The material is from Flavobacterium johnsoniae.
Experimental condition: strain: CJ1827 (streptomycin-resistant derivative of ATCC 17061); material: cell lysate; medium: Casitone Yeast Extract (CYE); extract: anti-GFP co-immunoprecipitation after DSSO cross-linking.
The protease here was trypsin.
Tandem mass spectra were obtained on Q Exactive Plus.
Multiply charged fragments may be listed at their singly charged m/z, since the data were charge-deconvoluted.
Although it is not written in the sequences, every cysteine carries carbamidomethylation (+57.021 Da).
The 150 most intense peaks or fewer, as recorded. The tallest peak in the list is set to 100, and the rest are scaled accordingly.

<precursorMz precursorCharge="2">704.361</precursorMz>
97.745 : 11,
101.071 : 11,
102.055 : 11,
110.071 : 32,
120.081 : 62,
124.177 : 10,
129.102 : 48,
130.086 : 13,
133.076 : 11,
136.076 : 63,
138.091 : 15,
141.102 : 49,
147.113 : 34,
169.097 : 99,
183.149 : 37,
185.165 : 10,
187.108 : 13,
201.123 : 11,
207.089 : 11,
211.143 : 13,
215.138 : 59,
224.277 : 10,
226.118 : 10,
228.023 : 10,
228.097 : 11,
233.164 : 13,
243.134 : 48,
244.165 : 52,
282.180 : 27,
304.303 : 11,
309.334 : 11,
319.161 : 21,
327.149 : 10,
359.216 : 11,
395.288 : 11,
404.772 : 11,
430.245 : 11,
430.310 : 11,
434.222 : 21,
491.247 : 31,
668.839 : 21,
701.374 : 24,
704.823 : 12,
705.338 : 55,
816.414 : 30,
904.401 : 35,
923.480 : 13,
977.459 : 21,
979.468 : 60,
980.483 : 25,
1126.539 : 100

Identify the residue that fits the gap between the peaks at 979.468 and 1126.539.
Difference 147.071, in line with phenylalanine (F) (residue mass 147.068).

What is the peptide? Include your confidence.
APIFYDGEISAPK (99%)

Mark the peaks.
y1 = 147.113 | y2 = 244.165 | y7 = 701.374 | y8 = 816.414 | y9 = 979.468 | y10 = 1126.539 | y12++ = 668.839 | b2 = 169.097 | b3 = 282.180 | y1-H2O = 129.102 | y1-NH3 = 130.086 | a2 = 141.102 | PI-CO internal = 183.149 | IS internal = 201.123 | PI internal = 211.143 | EI-CO internal = 215.138 | EI internal = 243.134 | imm. E = 102.055 | imm. F = 120.081 | imm. Y = 136.076